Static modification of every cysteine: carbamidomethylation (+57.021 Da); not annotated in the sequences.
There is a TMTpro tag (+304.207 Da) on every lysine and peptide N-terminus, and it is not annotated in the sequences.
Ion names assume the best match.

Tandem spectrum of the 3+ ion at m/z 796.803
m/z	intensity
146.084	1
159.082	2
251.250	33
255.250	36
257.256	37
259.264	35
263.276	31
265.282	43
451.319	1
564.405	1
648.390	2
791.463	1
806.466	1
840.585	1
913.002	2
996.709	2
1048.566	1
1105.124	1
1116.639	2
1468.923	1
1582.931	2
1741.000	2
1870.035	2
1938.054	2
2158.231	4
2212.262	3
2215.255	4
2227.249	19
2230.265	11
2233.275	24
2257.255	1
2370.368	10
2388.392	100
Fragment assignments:
| m/z | ion |
|---|---|
| 451.319 | y1 |
| 564.405 | y2 |
| 996.709 | y3 |
| 1468.923 | y7 |
| 1582.931 | y8 |
| 1741.000 | y10 |
| 1870.035 | y11 |
| 648.390 | b3 |
| 806.466 | b5 |
| 1048.566 | b7 |
| 913.002 | b11^2+ |
| 1938.054 | b12 |
| 2388.392 | precursor |
Assignment: TIESANQQTDKLK
Posterior probability: 0.90
Alternatives: none
PTMs: only the fixed ones
Backbone bonds with an ion: 8 of 12
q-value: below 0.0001
Observed mass: 2387.387 Da
Stretches of unproven order: T1-I2, S4-A5, Q8-D10

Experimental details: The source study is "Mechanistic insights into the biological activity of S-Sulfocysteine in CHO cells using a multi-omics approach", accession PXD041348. Sample source (organism): Cricetulus griseus. Conditions of this sample: run type: fraction series; strain: CHO-K1 GS; material: cells; extract: tryptic peptides, high pH reversed-phase fraction; fraction: fraction 3. Protein digestion was performed with trypsin. Mass spectrometer used: timsTOF Pro.